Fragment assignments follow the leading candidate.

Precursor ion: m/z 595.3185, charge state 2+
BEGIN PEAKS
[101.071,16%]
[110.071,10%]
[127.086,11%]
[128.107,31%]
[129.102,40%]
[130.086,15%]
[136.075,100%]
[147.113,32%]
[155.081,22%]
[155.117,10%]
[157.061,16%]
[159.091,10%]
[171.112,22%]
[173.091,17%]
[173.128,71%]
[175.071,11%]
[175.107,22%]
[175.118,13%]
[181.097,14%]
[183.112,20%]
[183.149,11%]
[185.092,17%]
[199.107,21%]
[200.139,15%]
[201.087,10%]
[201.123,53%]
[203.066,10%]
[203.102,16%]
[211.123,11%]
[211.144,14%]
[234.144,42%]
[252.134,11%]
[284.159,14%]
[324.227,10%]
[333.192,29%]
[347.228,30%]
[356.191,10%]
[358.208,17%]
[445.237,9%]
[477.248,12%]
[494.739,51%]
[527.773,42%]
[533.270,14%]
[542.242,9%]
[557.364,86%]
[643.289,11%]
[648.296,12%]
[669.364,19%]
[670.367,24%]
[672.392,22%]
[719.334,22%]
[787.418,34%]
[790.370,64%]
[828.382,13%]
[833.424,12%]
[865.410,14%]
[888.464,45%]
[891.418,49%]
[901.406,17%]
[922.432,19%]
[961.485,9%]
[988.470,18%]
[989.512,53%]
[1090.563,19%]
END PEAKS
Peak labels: 147.113 y1 +K | 234.144 y2 +S | 347.228 y3 +I | 557.364 y5 +PI | 672.392 y6 +D | 787.418 y7 +D | 888.464 y8 +T | 989.512 y9 +T | 1090.563 y10 +T | 201.123 b2 +VT | 129.102 y1-H2O | 130.086 y1-NH3 | 183.112 b2-H2O | 284.159 b3-H2O | 173.128 a2 | 324.227 int. PII
Proposed peptides:
1. VTTTDDPIISK | confident, 99%
Modified residues: none | Molecular formula: C51H88N12O20 | Monoisotopic mass: 1188.6238 Da | Mass error: -1.1 ppm | Matched intensity: 38%

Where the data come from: In terms of species, the sample is from Actinia fragacea. Conditions of this sample: material: nematocysts; extract: SDT buffer protein extract, trypsin digest. Proteolysis: trypsin. Instrument of acquisition: Q Exactive HF.